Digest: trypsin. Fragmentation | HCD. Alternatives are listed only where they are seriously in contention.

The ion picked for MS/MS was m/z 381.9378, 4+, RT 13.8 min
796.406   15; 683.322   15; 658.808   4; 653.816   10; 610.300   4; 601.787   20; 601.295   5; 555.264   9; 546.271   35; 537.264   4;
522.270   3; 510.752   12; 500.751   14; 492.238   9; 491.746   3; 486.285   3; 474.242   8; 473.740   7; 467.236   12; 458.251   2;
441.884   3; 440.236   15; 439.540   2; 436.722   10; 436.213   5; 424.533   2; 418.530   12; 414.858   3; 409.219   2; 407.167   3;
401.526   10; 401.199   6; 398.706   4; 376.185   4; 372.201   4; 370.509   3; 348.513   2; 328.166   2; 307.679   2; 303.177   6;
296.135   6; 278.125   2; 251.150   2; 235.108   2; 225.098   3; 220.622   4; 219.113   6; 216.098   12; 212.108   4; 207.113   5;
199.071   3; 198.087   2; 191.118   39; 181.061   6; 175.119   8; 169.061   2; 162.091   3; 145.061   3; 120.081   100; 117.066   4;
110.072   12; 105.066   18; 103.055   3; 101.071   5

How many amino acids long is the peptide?
Residues: 13.

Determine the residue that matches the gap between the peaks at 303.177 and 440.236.
The gap amounts to 137.059; the matching residue is histidine (H) at residue mass 137.059.

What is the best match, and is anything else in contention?
AFSQASHLQDHQR
Confidence: 99%

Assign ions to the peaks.
175.12 = y1, 303.18 = y2, 440.24 = y3, 220.62 = y3^2+, 555.26 = y4, 683.32 = y5, 796.41 = y6, 398.71 = y6^2+, 467.24 = y7^2+, 510.75 = y8^2+, 546.27 = y9^2+, 610.30 = y10^2+, 653.82 = y11^2+, 436.21 = y11^3+, 219.11 = b2, 212.11 = y3-17^2+, 537.26 = y9-18^2+, 601.30 = y10-18^2+, 601.79 = y10-17^2+, 191.12 = a2, 198.09 = SQ-18 internal, 207.11 = FS-28 internal, 216.10 = SQ internal, 225.10 = SH internal, 235.11 = FS internal, 251.15 = HL internal, 278.13 = ASH-18 internal, 296.14 = ASH internal, 409.22 = ASHL internal, 101.07 = Imm-Q, 110.07 = Imm-H, 120.08 = Imm-F

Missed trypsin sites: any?
None.